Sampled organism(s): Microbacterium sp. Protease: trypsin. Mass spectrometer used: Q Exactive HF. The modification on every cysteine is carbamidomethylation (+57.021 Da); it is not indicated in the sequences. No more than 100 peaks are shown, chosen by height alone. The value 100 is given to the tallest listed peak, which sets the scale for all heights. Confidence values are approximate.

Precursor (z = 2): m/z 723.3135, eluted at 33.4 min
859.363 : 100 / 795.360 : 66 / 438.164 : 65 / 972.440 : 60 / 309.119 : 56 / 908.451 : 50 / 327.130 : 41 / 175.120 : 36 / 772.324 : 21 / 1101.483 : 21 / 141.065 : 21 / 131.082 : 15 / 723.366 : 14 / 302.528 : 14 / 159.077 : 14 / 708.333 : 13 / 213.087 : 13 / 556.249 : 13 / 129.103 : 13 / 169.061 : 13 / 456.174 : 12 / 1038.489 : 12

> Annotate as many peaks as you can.
ion	m/z
y(7)	859.363
y(7)-CH4SO	795.360
y(8)	972.440
b(4)-H2O	327.130
y(1)	175.120
y(6)	772.324
y(9)	1101.483
a(2)	159.077
y(4)	556.249
b(2)-H2O	169.061
b(5)-H2O	456.174

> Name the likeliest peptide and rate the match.
  EGGTELSTDM[+15.9949]SFR - secure